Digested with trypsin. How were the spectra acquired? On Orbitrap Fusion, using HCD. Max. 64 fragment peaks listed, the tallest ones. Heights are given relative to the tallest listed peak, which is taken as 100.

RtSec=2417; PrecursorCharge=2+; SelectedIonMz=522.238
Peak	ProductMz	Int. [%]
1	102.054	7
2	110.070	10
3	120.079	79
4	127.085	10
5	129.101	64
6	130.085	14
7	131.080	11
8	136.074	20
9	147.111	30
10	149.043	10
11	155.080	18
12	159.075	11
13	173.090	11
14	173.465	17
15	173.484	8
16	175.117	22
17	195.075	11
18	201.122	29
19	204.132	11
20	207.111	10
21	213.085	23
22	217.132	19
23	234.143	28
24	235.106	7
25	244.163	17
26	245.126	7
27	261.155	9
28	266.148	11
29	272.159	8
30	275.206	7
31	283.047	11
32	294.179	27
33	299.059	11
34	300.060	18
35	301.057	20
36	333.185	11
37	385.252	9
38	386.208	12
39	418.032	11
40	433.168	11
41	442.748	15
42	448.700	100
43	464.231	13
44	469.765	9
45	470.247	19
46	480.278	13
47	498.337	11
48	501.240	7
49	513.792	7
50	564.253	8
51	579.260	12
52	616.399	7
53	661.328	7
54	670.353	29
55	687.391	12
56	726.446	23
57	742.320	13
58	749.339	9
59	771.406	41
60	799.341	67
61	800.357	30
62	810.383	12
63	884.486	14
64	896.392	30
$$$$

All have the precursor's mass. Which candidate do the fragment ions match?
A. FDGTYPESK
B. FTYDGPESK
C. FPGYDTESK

C
b and y ion matches: 4 for A, 4 for B and 9 for C.

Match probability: 99%
Annotation: 102.054 -> immonium E, 120.079 -> immonium F, 129.101 -> y1-H2O+, 130.085 -> y1-NH3+, 136.074 -> immonium Y, 147.111 -> y1+, 217.132 -> a2+, 234.143 -> y2+, 245.126 -> b2+, 433.168 -> int PGYD, 448.700 -> y8++, 464.231 -> y4+, 579.260 -> y5+, 742.320 -> y6+, 799.341 -> y7+, 896.392 -> y8+